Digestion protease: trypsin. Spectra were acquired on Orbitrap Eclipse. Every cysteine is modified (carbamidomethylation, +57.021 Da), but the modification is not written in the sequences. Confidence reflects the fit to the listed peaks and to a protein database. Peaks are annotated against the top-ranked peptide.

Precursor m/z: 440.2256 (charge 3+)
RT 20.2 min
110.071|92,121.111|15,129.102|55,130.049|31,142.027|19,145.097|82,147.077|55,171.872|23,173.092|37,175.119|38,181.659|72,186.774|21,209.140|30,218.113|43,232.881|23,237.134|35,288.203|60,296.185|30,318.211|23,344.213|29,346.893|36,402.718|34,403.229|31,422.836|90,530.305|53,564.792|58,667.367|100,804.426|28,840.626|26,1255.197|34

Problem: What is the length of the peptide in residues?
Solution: It contains 13 residues.

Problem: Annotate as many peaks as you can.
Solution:
mz,ion
175.119,y1 +R
288.203,y2 +I
530.305,y5 +NAG
667.367,y6 +H
804.426,y7 +H
402.718,y7^2
173.092,b2 +TA
564.792,y11-H2O^2
145.097,a2
110.071,immonium H

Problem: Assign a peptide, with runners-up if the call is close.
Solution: TAEAAAHHNAGIR [0.99]

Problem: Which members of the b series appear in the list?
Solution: b2.

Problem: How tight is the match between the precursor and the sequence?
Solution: Computed m/z 440.2252, giving +0.9 ppm error.